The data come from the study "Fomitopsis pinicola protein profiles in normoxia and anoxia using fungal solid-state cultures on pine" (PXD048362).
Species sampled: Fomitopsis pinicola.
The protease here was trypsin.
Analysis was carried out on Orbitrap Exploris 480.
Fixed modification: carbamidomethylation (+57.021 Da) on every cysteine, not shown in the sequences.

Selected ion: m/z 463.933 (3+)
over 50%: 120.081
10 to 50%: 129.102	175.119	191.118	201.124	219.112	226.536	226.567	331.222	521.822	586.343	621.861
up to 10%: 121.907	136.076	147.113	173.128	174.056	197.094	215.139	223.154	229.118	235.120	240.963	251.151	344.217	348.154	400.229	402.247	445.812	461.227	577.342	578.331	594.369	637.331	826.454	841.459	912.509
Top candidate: FAELIEKIDRR, probability 0.99
Modifications: none; Theoretical neutral mass: 1388.7776 Da; Intensity explained: 60%; Cleavages seen: 6 of 10; Neutral mass: 1388.777 Da
Marked peaks: [(175.119, "y1"), (331.222, "y2"), (344.217, "y5++"), (521.822, "y8++"), (586.343, "y9++"), (621.861, "y10++"), (219.112, "b2"), (348.154, "b3"), (400.229, "y6-NH3++"), (577.342, "y9-H2O++"), (191.118, "a2"), (201.124, "int. ID-CO"), (229.118, "int. ID"), (120.081, "F immonium")]